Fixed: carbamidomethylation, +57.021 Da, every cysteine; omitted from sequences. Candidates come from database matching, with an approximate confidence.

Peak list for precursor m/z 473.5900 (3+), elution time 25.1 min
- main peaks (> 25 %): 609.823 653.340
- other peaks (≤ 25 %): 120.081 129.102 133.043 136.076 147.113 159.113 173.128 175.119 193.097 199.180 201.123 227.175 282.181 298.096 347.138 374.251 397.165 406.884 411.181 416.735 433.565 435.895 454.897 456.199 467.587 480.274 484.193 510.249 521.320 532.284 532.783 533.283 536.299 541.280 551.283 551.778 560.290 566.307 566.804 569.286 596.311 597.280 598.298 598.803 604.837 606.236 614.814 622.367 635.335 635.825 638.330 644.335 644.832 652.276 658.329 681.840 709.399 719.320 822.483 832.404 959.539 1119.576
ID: ISVCHISTFAKR 99%
Modified residues: only the fixed ones
Theoretical neutral mass: 1417.7500 Da
Precursor mass error: -1.3 ppm
Explained intensity: 74%
Neutral mass: 1417.748 Da
Peak identities: 120.081 (Imm-F), 133.043 (Imm-C(cam)), 173.128 (a2), 175.119 (y1), 201.123 (b2), 282.181 (b3-H2O), 298.096 (internal-CH), 347.138 (internal-SVC), 374.251 (y3), 397.165 (internal-VCH), 406.884 (y10³⁺), 411.181 (internal-CHI), 435.895 (y11³⁺), 467.587 (precursor-H2O³⁺), 480.274 (y8²⁺), 510.249 (internal-VCHI), 521.320 (y4), 551.283 (y9-H2O²⁺), 551.778 (y9-NH3²⁺), 560.290 (y9²⁺), 569.286 (a5), 597.280 (b5), 609.823 (y10²⁺), 622.367 (y5), 644.335 (y11-H2O²⁺), 644.832 (y11-NH3²⁺), 653.340 (y11²⁺), 709.399 (y6), 822.483 (y7), 959.539 (y8), 1119.576 (y9)

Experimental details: Sample details: run type: standard. Fragmentation = HCD. The peptides are synthetic standards.